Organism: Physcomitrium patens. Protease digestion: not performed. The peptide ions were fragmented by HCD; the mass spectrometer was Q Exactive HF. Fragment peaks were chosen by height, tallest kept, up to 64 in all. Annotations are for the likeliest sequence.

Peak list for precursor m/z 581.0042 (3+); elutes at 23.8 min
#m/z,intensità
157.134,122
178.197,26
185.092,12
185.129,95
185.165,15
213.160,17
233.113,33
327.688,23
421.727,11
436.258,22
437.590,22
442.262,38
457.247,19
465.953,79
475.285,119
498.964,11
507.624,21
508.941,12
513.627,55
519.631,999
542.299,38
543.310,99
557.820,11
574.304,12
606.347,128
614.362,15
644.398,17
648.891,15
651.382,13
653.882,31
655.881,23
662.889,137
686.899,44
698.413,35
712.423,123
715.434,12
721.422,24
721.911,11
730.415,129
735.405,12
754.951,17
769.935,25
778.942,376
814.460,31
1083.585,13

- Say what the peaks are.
  233.11 y(2), 644.40 y(6), 715.43 y(7), 651.38 y(12)++, 686.90 y(13)++, 730.42 y(14)++, 778.94 y(15)++, 519.63 y(15)+++, 814.46 y(16)++, 543.31 y(16)+++, 185.13 b(2), 698.41 b(14)++, 754.95 b(15)++, 769.94 y(15)-H2O++, 157.13 a(2)

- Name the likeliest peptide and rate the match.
  1. LAPSANRKSTAGLKLVD - near certain